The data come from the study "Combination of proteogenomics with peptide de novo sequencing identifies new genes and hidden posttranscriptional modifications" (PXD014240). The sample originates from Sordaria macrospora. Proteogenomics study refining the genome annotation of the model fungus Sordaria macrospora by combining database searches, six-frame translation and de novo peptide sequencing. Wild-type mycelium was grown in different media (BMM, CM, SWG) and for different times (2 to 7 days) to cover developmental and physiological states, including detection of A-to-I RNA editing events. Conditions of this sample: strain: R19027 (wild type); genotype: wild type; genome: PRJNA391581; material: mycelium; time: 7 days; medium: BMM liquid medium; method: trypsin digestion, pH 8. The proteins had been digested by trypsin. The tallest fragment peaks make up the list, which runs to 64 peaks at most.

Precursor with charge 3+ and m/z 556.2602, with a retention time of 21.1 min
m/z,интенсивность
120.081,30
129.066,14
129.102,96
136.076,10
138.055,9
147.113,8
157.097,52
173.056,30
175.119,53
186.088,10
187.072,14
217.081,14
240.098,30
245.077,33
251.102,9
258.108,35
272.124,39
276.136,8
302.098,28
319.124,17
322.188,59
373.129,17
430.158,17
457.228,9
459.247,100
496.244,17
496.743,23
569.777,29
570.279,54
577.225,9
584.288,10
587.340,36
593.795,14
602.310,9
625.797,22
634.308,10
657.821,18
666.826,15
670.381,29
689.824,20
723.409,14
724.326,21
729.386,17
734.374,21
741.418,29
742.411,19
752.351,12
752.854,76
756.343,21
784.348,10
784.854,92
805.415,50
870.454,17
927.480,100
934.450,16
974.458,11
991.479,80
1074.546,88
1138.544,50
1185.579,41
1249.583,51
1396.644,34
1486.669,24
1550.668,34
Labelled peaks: 927.480 y8-CH4SO; 459.247 y3; 129.102 a2; 1074.546 y9-CH4SO; 991.479 y8; 322.188 y2; 175.119 y1; 157.097 b2; 1249.583 y10-NH3; 1138.544 y9; 805.415 y6; 272.124 b3; 587.340 y4; 258.108 int(EQ); 1550.668 y13-NH3; 245.077 int(DE); 173.056 int(GD); 120.081 imm F; 240.098 int(EQ-H2O); 670.381 y5-CH4SO; 569.777 y9 2+; 741.418 y6-CH4SO; 302.098 int(GDE); 734.374 y5; 870.454 y7-CH4SO; 496.244 y8 2+; 430.158 int(GDEQ); 934.450 y7; 217.081 int(DE-CO); 187.072 int(GE); 752.351 y13-CH4SO 2+; 974.458 y8-NH3; 784.348 y13 2+; 276.136 int(QF)
Candidates, best first:
  VGDEQFGEAM(+15.99)KHFR (0.99)
Mods: oxidation on M10; Molecular formula: C72H107N21O23S; Mass error: +1.1 ppm; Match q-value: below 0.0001; Organism: Sordaria macrospora; Precursor neutral mass: 1665.759 Da